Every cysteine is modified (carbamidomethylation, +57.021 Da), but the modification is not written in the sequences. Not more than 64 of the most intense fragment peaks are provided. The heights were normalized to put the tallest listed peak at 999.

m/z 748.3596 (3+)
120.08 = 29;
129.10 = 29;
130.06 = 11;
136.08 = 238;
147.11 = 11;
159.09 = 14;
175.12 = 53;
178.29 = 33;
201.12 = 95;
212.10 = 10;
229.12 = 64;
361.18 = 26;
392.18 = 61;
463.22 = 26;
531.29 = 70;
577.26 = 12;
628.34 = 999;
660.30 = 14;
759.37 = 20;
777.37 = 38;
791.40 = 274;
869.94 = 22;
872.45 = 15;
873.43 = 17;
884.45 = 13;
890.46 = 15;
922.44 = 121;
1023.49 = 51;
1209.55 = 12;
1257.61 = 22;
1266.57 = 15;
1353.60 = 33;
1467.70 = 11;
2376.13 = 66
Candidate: DLYANTVLSGGT(+27.99)TMYPGIADR
Probability: 0.45
Other candidates: DLYANTVLSGGT(+27.99)TMYPGLADR (confidence 0.45)
Measured neutral mass: 2242.057 Da
Peak annotations under the best match:
immonium Y 136.08
y1 175.12
a2 201.12
b2 229.12
y3 361.18
b3 392.18
b4 463.22
y5 531.29
b5 577.26
y6 628.34
b6-H2O 660.30
b7-H2O 759.37
b7 777.37
y7 791.40
b8-H2O 872.45
b8-NH3 873.43
b8 890.46
y8 922.44
y9 1023.49
y11 1209.55
y12 1266.57
y13 1353.60

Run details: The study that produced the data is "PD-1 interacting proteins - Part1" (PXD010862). The sample comes from Mus musculus. Conditions of this sample: material: CD4+ effector T cells; extract: Strep-Tactin affinity purification of PD-1 complexes. Proteolytic enzyme: trypsin. MS instrument: Orbitrap Fusion Lumos. The software merged each recognised isotope cluster into one peak at charge 1.